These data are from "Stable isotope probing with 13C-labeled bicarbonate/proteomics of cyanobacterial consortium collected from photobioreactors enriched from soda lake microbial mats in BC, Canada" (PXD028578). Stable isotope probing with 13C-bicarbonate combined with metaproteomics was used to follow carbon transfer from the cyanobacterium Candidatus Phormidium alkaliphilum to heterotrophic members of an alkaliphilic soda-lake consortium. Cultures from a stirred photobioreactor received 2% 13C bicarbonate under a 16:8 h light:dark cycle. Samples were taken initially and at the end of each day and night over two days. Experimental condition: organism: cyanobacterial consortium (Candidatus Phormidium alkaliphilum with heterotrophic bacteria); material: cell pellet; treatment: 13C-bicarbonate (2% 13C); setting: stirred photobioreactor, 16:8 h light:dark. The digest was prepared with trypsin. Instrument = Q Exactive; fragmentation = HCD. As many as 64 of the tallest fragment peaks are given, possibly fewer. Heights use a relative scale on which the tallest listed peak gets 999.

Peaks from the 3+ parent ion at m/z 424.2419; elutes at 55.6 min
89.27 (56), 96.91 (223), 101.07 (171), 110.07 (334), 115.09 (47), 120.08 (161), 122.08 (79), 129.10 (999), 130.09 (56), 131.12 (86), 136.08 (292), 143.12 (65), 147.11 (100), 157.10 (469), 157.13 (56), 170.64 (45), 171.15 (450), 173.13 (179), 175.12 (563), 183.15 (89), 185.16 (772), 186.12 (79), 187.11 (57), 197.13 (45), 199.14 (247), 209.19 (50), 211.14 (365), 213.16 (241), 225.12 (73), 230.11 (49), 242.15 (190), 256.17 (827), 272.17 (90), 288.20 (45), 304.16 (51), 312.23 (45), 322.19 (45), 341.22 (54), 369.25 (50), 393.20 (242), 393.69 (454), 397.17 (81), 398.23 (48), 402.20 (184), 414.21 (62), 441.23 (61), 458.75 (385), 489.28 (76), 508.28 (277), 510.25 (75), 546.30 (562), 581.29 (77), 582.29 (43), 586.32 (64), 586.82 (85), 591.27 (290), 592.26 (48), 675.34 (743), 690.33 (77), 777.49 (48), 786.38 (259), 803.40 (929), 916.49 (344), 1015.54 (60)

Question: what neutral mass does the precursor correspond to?
Evaluating 3 × (m/z − 1.00728) gives 1269.704 Da.

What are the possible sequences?
VGVVIQEGGKER - very strong, 99%

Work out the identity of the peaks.
101.07 [immonium Q] | 129.10 [a2] | 157.10 [b2] | 171.15 [internal VV-CO] | 175.12 [y1] | 185.16 [internal VI-CO] | 186.12 [internal GK] | 199.14 [internal VV] | 213.16 [internal VI] | 242.15 [internal IQ] | 256.17 [b3] | 304.16 [y2] | 312.23 [internal VVI] | 341.22 [internal VIQ] | 369.25 [internal GVVI] | 393.20 [y7-H2O^2+] | 393.69 [y7-NH3^2+] | 402.20 [y7^2+] | 458.75 [y8^2+] | 489.28 [y4] | 508.28 [y9^2+] | 546.30 [y5] | 586.32 [y11^2+] | 586.82 [y11^2+ 13C] | 675.34 [y6] | 786.38 [y7-NH3] | 803.40 [y7] | 916.49 [y8] | 1015.54 [y9]